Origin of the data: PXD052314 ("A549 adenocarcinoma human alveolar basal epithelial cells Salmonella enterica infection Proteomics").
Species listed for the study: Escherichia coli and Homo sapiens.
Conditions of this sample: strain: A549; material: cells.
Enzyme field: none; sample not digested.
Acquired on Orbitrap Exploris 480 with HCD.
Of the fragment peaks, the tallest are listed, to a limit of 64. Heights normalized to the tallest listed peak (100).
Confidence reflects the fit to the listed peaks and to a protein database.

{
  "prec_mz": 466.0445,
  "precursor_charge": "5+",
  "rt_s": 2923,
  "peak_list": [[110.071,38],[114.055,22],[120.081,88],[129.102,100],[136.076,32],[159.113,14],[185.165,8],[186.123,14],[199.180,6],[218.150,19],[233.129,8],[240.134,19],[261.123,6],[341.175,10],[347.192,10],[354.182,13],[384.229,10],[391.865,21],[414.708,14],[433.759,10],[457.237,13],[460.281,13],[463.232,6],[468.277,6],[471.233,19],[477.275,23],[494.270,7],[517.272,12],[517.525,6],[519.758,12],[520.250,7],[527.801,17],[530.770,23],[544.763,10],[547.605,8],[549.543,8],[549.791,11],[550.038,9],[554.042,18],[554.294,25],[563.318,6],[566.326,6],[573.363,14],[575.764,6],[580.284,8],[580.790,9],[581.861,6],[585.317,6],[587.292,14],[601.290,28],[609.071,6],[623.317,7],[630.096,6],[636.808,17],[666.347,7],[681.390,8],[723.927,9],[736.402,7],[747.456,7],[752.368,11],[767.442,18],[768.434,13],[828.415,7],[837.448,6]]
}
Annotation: 110.071 Imm-H | 114.055 b(1)+ | 120.081 Imm-F | 136.076 Imm-Y | 186.123 int(GK) | 218.150 y(2)+ | 233.129 a(2)+ | 261.123 b(2)+ | 347.192 y(3)+ | 384.229 y(7)++ | 433.759 y(8)++ | 460.281 y(4)+ | 471.233 b(8)++ | 477.275 y(9)++ | 519.758 b(9)++ | 527.801 y(10)++ | 563.318 y(11)++ | 573.363 y(5)+ | 601.290 b(10)++ | 636.808 b(11)++ | 767.442 y(7)+
Putative IDs:
1. (ac)-AFGKSHRDPYATSVGHLIEKA, probability 0.99
Molecular formula: C104H160N30O31
Monoisotopic mass: 2325.1866 Da
Protein match: TOM1-like protein 1 (TOM1L1, O75674)
Measured neutral mass: 2325.186 Da
Order not shown by the fragments: G3-D8, G15-H16, K20-A21